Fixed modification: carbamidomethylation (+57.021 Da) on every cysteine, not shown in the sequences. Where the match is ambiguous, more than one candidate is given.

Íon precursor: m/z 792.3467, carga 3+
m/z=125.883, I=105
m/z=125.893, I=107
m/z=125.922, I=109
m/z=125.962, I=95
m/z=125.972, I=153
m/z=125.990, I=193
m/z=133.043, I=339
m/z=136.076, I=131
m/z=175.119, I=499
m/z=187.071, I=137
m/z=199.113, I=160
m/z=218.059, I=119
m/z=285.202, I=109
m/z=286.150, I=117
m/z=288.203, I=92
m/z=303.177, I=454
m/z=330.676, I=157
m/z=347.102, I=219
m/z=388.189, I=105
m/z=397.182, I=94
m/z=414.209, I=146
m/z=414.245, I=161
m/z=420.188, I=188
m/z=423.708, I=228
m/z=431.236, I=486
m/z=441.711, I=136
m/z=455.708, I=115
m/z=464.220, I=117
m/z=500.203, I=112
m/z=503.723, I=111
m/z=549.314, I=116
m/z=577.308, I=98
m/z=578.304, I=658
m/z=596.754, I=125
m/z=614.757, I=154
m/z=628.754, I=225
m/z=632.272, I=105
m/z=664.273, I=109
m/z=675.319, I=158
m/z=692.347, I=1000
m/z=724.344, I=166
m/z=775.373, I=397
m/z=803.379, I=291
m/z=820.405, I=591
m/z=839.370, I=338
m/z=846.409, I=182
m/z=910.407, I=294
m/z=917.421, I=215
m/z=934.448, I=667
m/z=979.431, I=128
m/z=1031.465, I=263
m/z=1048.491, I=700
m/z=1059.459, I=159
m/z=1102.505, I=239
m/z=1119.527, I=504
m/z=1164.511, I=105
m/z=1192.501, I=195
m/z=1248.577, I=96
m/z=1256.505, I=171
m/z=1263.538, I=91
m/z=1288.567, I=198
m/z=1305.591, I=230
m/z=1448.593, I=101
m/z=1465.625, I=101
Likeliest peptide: RKEYM[+15.9949]DACGEANNQNFQQR
Probability correct: 0.99
Elemental formula: C95H147N33O35S2 | Calculated monoisotopic mass: 2374.0179 Da | Precursor error: +0.2 ppm | From protein: Zinc finger CCHC domain-containing protein 8 (ZCCHC8, Q6NZY4) | Location: 255-273 | Observed mass: 2374.018 Da | Residues whose order the peaks leave open: R1-K2
Peak annotations:
ion	m/z
y1	175.119
y2	303.177
y3	431.236
y4	578.304
y5	692.347
y6	820.405
y7	934.448
y8	1048.491
y9	1119.527
y10	1248.577
y11	1305.591
y12	1465.625
b2	285.202
b3	414.245
b4	577.308
b5	724.344
b6	839.370
b6^2	420.188
b7	910.407
b7^2	455.708
b10	1256.505
b10^2	628.754
b11^2	664.273
y2-17	286.150
y3-17	414.209
y5-17	675.319
y6-17	803.379
y7-17	917.421
y8-17	1031.465
y9-17	1102.505
y11-17	1288.567
y12-17	1448.593
b3-17^2	199.113
b6-64	775.373
b7-64	846.409
b10-64	1192.501
b11-64	1263.538
a4	549.314
int(DA)	187.071
int(CG)	218.059
int(DAC)	347.102
C(cam) immonium	133.043
Y immonium	136.076

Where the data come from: In terms of species, the sample is from Homo sapiens. Recorded for this sample: strain: DG75; material: Burkitt lymphoma cells; extract: phosphotyrosine enrichment; method: Q Exactive LC-MS/MS. Protein digestion was performed with trypsin. The data were collected using HCD fragmentation.